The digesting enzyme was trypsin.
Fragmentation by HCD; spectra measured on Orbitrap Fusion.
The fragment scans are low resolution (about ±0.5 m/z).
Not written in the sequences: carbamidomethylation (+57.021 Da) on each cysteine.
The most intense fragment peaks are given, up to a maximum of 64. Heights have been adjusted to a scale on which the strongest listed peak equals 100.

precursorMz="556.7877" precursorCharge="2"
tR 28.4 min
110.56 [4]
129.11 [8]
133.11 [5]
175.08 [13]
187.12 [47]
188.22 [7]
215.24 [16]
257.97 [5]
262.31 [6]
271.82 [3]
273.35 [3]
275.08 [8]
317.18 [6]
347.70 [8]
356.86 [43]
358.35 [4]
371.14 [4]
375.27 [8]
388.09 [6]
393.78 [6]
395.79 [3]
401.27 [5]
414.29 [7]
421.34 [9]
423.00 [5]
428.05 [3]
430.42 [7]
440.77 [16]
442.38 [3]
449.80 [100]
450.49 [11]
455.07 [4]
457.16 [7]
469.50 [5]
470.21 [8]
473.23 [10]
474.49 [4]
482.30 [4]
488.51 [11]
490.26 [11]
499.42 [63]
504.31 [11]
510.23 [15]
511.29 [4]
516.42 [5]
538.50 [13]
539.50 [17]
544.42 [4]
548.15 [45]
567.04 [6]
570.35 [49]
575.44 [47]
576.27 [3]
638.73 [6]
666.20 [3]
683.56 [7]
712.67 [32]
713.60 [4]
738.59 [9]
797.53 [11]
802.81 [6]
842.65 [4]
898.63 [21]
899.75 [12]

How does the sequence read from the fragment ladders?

The neutral mass of the precursor (m/z 556.7877, 2+) is 1111.561 Da.

The y series is read from the C-terminus and starts from water plus a proton (19.018):
y1 175.08: +156.06 = R
y2 262.31: +87.23 = S
y3 375.27: +112.96 = L/I
y4 488.51: +113.24 = L/I
y5 575.44: +86.93 = S
y6 712.67: +137.23 = H
y? 898.63: +185.96 = a gap that may be W, or A + D, or E + G, or S + V (this step gives no order)
What is left from the last y ion to MH+: 213.94 = a gap that may be D + V, or L/I + T (this step gives no order)

b series (read from the N-terminus; start 1.007, a proton):
b2 215.24: +214.23 = a gap that may be D + V, or L/I + T (this step gives no order)
b? 401.27: +186.03 = a gap that may be W, or A + D, or E + G, or S + V (this step gives no order)
b? 538.50: +137.23 = H
b? 738.59: +200.09 = a gap that may be A + E, or L/I + S, or T + V (this step gives no order)
Final b -> MH+ less water: 355.97 = an unread stretch

Together the steps give (214.23 Da)(186.03 Da)HSLLSR, with each open stretch written as its mass. Leu and Ile weigh the same, so both are written L.

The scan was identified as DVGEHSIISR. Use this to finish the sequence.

214.23: DV, 214.095 by calculation
186.03: GE, 186.064 by calculation
The whole peptide comes to 1111.562 Da, against 1111.561 measured.

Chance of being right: 99%
Identified fragments: 175.08 -> y1 | 187.12 -> a2 | 215.24 -> b2 | 262.31 -> y2 | 356.86 -> y6^2 | 358.35 -> y3-17 | 375.27 -> y3 | 401.27 -> b4 | 421.34 -> y7^2 | 449.80 -> y8^2 | 488.51 -> y4 | 499.42 -> y9^2 | 538.50 -> b5 | 548.15 -> parent-18^2 | 575.44 -> y5 | 576.27 -> y5 13C | 712.67 -> y6 | 713.60 -> y6 13C | 738.59 -> b7 | 898.63 -> y8 | 899.75 -> y8 13C